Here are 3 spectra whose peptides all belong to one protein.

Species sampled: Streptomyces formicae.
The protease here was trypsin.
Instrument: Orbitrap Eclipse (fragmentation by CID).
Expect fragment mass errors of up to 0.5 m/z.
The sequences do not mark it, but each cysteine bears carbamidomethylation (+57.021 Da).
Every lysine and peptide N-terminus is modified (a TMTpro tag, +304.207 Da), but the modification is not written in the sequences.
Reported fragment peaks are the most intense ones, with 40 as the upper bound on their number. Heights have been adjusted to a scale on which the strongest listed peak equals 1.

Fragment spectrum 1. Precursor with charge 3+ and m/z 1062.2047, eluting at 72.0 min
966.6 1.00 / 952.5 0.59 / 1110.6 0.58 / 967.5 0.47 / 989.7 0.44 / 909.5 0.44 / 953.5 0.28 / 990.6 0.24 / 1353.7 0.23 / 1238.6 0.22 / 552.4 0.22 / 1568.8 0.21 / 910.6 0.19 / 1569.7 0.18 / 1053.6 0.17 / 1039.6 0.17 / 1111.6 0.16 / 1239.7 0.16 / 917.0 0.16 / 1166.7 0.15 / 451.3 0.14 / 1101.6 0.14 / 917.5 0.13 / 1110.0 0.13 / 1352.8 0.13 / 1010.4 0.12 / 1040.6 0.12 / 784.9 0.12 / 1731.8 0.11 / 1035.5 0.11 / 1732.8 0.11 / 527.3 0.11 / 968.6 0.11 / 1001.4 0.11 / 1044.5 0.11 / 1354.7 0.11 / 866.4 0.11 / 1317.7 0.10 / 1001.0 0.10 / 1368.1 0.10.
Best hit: YGAQDISAQDSGAYTGEISGPM(+15.99)LTK (very high, 99%)
Explained peaks:
966.6 1.00 y(6) / 952.5 0.59 b(6) / 1110.6 0.58 b(8) / 967.5 0.47 y(6) M+1 / 989.7 0.44 none / 909.5 0.44 y(5) / 953.5 0.28 b(6) M+1 / 990.6 0.24 none / 1353.7 0.23 b(10) / 1238.6 0.22 b(9) / 552.4 0.22 y(2) / 1568.8 0.21 b(13) / 910.6 0.19 y(5) M+1 / 1569.7 0.18 b(13) M+1 / 1053.6 0.17 y(7) / 1039.6 0.17 b(7) / 1111.6 0.16 b(8) M+1 / 1239.7 0.16 b(9) M+1 / 917.0 0.16 none / 1166.7 0.15 y(8) / 451.3 0.14 y(1) / 1101.6 0.14 none / 917.5 0.13 none / 1110.0 0.13 b(19)^2 / 1352.8 0.13 y(10) / 1010.4 0.12 b(17)^2 / 1040.6 0.12 b(7) M+1 / 784.9 0.12 b(13)^2 / 1731.8 0.11 b(14) / 1035.5 0.11 y(7)-H2O / 1732.8 0.11 b(14) M+1 / 527.3 0.11 y(7)^2 / 968.6 0.11 none / 1001.4 0.11 none / 1044.5 0.11 none / 1354.7 0.11 b(10) M+1 / 866.4 0.11 b(14)^2 / 1317.7 0.10 none / 1001.0 0.10 b(17)-H2O^2 / 1368.1 0.10 b(24)^2.

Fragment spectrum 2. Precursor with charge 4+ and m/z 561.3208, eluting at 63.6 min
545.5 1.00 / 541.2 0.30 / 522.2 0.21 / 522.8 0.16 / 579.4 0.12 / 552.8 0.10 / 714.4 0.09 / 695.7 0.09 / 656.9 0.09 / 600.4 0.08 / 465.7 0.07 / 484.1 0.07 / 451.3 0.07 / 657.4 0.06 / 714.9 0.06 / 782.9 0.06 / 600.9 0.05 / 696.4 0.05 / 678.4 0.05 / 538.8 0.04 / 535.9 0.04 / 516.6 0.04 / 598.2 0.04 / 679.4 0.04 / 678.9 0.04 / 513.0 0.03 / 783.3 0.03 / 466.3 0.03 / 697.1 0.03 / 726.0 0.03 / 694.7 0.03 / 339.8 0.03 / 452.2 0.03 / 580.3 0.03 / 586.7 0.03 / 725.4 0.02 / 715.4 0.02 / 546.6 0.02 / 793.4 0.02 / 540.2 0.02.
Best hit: M(+15.99)NLNHLEAIAHVQK (very high, 99%)
Explained peaks:
545.5 1.00 none / 541.2 0.30 none / 522.2 0.21 none / 522.8 0.16 none / 579.4 0.12 y(2) / 552.8 0.10 none / 714.4 0.09 b(10)^2 / 695.7 0.09 none / 656.9 0.09 y(9)^2 / 600.4 0.08 y(8)^2 / 465.7 0.07 none / 484.1 0.07 none / 451.3 0.07 y(1) / 657.4 0.06 none / 714.9 0.06 none / 782.9 0.06 none / 600.9 0.05 none / 696.4 0.05 none / 678.4 0.05 y(3) / 538.8 0.04 none / 535.9 0.04 y(7)^2 / 516.6 0.04 none / 598.2 0.04 none / 679.4 0.04 none / 678.9 0.04 b(9)^2 / 513.0 0.03 none / 783.3 0.03 none / 466.3 0.03 none / 697.1 0.03 none / 726.0 0.03 none / 694.7 0.03 none / 339.8 0.03 none / 452.2 0.03 none / 580.3 0.03 y(2) M+1 / 586.7 0.03 none / 725.4 0.02 y(10)^2 / 715.4 0.02 none / 546.6 0.02 none / 793.4 0.02 b(4) / 540.2 0.02 none.

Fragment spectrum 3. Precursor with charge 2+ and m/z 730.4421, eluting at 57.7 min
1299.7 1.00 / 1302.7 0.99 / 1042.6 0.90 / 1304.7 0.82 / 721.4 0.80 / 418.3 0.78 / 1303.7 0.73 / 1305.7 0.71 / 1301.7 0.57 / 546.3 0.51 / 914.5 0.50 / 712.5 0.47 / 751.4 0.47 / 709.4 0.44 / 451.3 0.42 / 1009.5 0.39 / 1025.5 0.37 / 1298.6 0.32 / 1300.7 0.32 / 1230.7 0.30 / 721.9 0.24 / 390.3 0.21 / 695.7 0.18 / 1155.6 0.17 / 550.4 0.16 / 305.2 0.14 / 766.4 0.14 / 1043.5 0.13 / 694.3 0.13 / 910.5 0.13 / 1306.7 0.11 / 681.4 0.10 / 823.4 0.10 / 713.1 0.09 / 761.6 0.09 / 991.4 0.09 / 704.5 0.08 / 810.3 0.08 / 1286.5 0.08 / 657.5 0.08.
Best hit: IQYGGSVK (very high, 99%)
Explained peaks:
1299.7 1.00 none / 1302.7 0.99 none / 1042.6 0.90 y(7) / 1304.7 0.82 none / 721.4 0.80 parent-H2O^2 / 418.3 0.78 b(1) / 1303.7 0.73 none / 1305.7 0.71 none / 1301.7 0.57 none / 546.3 0.51 b(2) / 914.5 0.50 y(6) / 712.5 0.47 none / 751.4 0.47 y(5) / 709.4 0.44 b(3) / 451.3 0.42 y(1) / 1009.5 0.39 b(7) / 1025.5 0.37 none / 1298.6 0.32 none / 1300.7 0.32 none / 1230.7 0.30 none / 721.9 0.24 none / 390.3 0.21 a(1) / 695.7 0.18 none / 1155.6 0.17 none / 550.4 0.16 y(2) / 305.2 0.14 none / 766.4 0.14 b(4) / 1043.5 0.13 y(7) M+1 / 694.3 0.13 y(4) / 910.5 0.13 b(6) / 1306.7 0.11 none / 681.4 0.10 a(3) / 823.4 0.10 b(5) / 713.1 0.09 none / 761.6 0.09 none / 991.4 0.09 none / 704.5 0.08 none / 810.3 0.08 none / 1286.5 0.08 none / 657.5 0.08 none.

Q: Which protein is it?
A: Triosephosphate isomerase (tpiA, A0A291Q5X7).

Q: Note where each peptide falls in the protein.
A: MNLNHLEAIAHVQK (17-30), YGAQDISAQDSGAYTGEISGPMLTK (70-94), IQYGGSVK (217-224).

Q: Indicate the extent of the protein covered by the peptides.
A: The covered part amounts to 47 of 261 residues (18%).